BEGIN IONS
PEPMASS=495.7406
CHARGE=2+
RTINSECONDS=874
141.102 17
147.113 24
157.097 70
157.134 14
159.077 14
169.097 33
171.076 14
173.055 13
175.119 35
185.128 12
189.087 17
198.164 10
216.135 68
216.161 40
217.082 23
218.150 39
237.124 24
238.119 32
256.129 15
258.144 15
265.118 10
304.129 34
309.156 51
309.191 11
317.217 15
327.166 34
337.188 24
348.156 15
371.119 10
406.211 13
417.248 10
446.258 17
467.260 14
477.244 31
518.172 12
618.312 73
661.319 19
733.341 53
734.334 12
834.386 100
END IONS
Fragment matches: y1 (147.113); b2 (157.097); y2 (218.150); b3 (258.144); y3 (317.217); y4 (446.258); y6 (618.312); y7 (733.341); y8 (834.386)
Top hit: GVTDGDEVAK - 99%
Mods: none
Molecular formula: C40H67N11O18
Mass error: +0.1 ppm
Cleavages seen: 7 of 9
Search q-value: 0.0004
From protein: Adenosine 5'-monophosphoramidase HINT2 (HINT2, Q8SQ21)
Position in protein: 33-42
Organism: Bos taurus
Measured neutral mass: 989.467 Da
Residues the ladder does not order: G1-V2, G5-D6

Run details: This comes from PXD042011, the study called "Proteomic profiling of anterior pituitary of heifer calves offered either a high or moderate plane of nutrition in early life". Derived from Bos taurus. The sample: material: anterior pituitary; time: 21 weeks of age. The sample was digested using trypsin. The measurements used Q Exactive HF as the mass spectrometer and HCD for fragmentation.